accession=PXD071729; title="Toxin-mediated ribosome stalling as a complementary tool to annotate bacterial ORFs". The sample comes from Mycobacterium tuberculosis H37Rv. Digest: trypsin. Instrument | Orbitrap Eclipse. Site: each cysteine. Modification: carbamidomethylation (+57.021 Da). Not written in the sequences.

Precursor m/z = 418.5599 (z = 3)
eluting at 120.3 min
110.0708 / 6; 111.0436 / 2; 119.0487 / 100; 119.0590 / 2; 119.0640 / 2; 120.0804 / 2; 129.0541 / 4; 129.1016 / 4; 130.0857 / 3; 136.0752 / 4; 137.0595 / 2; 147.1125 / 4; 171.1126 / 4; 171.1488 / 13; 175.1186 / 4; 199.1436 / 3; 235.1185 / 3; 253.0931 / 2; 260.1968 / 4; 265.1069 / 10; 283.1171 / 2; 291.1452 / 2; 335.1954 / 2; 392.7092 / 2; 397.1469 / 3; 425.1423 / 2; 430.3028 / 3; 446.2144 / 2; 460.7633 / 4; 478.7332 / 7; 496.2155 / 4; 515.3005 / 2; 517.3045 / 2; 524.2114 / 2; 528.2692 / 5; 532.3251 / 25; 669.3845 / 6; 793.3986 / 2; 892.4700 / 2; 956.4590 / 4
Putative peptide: VVVGDDHPLFR, very strong, 99%
Theoretical neutral mass: 1252.6564 Da
Intensity explained: 32%
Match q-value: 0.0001
Assigned peaks: {"imm(H)": 110.0708, "imm(F)": 120.0804, "a2+": 171.1488, "y1+": 175.1186, "b2+": 199.1436, "y5++": 335.1954, "y6++": 392.7092, "internal GDDH": 425.1423, "y8++": 478.7332, "y4-NH3+": 515.3005, "y9++": 528.2692, "y4+": 532.3251, "y5+": 669.3845, "y8+": 956.4590}